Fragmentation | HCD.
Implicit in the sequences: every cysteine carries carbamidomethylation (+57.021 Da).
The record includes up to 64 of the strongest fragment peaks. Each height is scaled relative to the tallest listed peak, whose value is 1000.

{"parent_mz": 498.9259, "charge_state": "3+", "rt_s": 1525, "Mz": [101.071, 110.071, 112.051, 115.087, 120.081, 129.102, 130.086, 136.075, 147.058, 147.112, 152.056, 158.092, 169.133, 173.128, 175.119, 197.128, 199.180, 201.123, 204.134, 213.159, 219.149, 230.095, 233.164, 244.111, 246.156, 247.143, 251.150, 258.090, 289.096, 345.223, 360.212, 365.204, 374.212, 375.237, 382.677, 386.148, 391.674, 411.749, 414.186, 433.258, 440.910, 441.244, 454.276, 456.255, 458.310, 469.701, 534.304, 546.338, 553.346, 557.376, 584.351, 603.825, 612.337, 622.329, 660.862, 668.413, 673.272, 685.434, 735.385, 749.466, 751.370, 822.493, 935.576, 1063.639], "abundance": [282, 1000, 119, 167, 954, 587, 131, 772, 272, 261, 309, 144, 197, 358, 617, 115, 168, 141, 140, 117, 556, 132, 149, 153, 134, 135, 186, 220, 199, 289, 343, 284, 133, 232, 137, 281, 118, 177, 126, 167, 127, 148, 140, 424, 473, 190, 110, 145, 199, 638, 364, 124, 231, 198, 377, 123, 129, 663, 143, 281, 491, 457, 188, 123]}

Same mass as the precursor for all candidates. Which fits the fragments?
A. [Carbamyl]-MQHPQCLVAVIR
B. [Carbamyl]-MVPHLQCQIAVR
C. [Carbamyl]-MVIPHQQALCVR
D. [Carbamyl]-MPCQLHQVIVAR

Option: D; peptide: [Carbamyl]-MPCQLHQVIVAR. A count of matched b and y ions gives 5 for A, 4 for B, 2 for C and 14 for D.

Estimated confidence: 0.99
Explained peaks: 101.071 [immonium Q]; 110.071 [immonium H]; 147.058 [a1]; 158.092 [y1-NH3]; 175.119 [y1]; 244.111 [a2]; 246.156 [y2]; 345.223 [y3]; 386.148 [internal PCQ]; 411.749 [y7^2+]; 440.910 [y11^3+]; 441.244 [y11^3+ isotope]; 458.310 [y4]; 469.701 [b7^2+]; 557.376 [y5]; 603.825 [y10-NH3^2+]; 612.337 [y10^2+]; 660.862 [y11^2+]; 668.413 [y6-NH3]; 673.272 [b5]; 685.434 [y6]; 822.493 [y7]; 935.576 [y8]; 1063.639 [y9]